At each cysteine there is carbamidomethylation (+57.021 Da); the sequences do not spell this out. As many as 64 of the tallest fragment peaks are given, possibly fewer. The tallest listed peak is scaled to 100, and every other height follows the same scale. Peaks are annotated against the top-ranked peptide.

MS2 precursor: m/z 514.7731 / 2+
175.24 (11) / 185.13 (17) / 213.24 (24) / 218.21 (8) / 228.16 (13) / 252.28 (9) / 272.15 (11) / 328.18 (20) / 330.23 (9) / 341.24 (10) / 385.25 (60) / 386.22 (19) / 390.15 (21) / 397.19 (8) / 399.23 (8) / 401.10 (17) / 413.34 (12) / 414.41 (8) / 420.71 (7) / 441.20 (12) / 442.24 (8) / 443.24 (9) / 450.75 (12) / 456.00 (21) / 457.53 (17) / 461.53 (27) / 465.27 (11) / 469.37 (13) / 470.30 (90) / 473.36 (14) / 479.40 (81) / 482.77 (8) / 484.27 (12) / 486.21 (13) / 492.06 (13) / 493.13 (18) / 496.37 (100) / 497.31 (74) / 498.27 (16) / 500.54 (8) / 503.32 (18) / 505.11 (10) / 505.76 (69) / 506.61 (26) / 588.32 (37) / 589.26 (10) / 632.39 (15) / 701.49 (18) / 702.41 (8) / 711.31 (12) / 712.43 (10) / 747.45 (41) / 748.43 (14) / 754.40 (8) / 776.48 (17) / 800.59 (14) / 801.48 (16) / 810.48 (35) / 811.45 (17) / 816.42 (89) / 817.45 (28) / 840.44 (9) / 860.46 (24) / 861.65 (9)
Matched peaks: 175.24 -> y1, 272.15 -> y2, 386.22 -> y3, 473.36 -> y4, 588.32 -> y5, 701.49 -> y6, 816.42 -> y7, 465.27 -> y8^2+, 213.24 -> b2, 328.18 -> b3, 185.13 -> a2, 505.76 -> p-18^2+, 589.26 -> y5 iso1, 702.41 -> y6 iso1, 817.45 -> y7 iso1
Match: VLDLDSNPR
Certainty: confident, 99%
Modifications: none; Elemental formula: C43H73N13O16; Intensity explained: 27%; Bonds covered: 8 of 8; Protein's organism: Myxococcus xanthus; Precursor neutral mass: 1027.532 Da; Order not fixed by the main ion series: none

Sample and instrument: The sample comes from Myxococcus xanthus DK 1622. Recorded for this sample: strain: DK1622; material: colony cells from interaction zone; medium: CTT agar (1.5%); pairing: wild type with wild type (non-boundary); genotype: wild type. Digestion: trypsin. Instrument: LTQ Orbitrap Velos (fragmentation by CID). Fragment m/z values are accurate only to about 0.5.